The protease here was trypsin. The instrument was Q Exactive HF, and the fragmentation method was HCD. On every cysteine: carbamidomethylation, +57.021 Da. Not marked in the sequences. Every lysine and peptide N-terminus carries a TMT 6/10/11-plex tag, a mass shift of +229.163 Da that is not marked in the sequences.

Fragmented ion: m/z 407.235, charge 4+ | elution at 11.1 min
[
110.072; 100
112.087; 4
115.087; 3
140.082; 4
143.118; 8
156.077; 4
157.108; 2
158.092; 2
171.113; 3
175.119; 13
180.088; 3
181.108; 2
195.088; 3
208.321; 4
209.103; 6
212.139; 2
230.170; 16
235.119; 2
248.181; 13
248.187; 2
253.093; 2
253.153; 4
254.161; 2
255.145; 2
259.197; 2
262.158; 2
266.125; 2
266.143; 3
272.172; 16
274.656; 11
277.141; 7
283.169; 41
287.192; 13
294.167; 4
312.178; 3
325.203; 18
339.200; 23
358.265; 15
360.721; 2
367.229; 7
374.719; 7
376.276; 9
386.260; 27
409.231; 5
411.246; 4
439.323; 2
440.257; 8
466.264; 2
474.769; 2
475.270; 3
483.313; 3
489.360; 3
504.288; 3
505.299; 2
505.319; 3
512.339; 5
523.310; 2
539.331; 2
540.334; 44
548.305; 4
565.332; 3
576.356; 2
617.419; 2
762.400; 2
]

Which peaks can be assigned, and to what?
175.119 y1 +R | 272.172 y2 +P | 565.332 y4 +HR | 283.169 y4++ | 475.270 y8++ | 287.192 b1 +G | 386.260 b2 +V | 483.313 b3 +P | 540.334 b4 +G | 339.200 b5++ +H | 374.719 b6++ +A | 157.108 y1-H2O | 158.092 y1-NH3 | 254.161 y2-H2O | 255.145 y2-NH3 | 411.246 y3-NH3 | 548.305 y4-NH3 | 274.656 y4-NH3++ | 762.400 y6-NH3 | 466.264 y8-H2O++ | 259.197 a1 | 358.265 a2 | 512.339 a4 | 143.118 int AV-CO | 171.113 int AV | 181.108 int HA-CO | 195.088 int GH | 209.103 int HA | 253.093 int DH | 266.125 int GHA | 294.167 int HR | 110.072 H immonium | 112.087 R-NH3 immonium | 230.170 intact tag

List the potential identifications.
GVPGHAVVDHRPR
Confidence in the match: secure
Other contenders: n/a